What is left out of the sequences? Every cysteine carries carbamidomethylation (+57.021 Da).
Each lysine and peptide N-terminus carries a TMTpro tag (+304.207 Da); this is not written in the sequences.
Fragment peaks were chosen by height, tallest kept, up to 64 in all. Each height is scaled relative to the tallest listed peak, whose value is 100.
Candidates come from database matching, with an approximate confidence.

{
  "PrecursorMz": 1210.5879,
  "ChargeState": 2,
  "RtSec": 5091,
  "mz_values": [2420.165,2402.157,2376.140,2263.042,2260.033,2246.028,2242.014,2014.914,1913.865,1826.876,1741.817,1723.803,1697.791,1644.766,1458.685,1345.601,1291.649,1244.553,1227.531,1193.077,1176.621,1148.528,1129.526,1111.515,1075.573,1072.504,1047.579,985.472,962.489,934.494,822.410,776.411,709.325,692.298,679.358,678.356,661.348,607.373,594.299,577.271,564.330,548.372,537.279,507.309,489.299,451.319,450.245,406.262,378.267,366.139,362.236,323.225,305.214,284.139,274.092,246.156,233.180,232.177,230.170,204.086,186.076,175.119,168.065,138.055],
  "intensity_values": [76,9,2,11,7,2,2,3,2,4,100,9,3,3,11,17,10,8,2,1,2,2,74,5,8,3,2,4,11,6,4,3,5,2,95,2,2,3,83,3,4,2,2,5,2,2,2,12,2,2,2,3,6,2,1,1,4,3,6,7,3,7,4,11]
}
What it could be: {"TTGDPWLTDGSYLDGSGFAR": "99%"}
Mods: only the fixed ones; Molecular formula: C101[13C]7H159N25[15N]2O36; Calculated mass: 2419.1617 Da; Intensity explained: 87%; Cleavages seen: 18 of 19; Protein match: Laminin subunit alpha-5 (Lama5, F1MAN8)
Ions assigned: y_1 +R = 175.119 | y_2 +A = 246.156 | y_4 +GF = 450.245 | y_5 +S = 537.279 | y_6 +G = 594.299 | y_7 +D = 709.325 | y_8 +L = 822.410 | y_9 +Y = 985.472 | y_10 +S = 1072.504 | y_11 +G = 1129.526 | y_12 +D = 1244.553 | y_13 +T = 1345.601 | y_14 +L = 1458.685 | y_15 +W = 1644.766 | y_16 +P = 1741.817 | y_18 +GD = 1913.865 | y_19 +T = 2014.914 | b_1 +T = 406.262 | b_2 +T = 507.309 | b_3 +G = 564.330 | b_4 +D = 679.358 | b_5 +P = 776.411 | b_6 +W = 962.489 | b_7 +L = 1075.573 | b_8 +T = 1176.621 | b_9 +D = 1291.649 | b_14 = 1826.876 | y_6-NH3 = 577.271 | y_7-NH3 = 692.298 | y_11-H2O = 1111.515 | y_12-NH3 = 1227.531 | y_16-H2O = 1723.803 | b_2-H2O = 489.299 | b_4-H2O = 661.348 | a_1 = 378.267 | a_6 = 934.494 | a_7 = 1047.579 | p = 2420.165 | internal PW = 284.139 | intact tag = 305.214

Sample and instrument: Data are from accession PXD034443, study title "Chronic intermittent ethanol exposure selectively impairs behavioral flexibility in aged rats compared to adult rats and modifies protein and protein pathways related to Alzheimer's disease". The specimen is from Rattus norvegicus. Sample conditions: material: hippocampus; time: aged (70 weeks old at start); tmt mix: ethanol gavage and water gavage rats; fraction: 21. Digestion enzyme: trypsin. Instrument used: Q Exactive HF.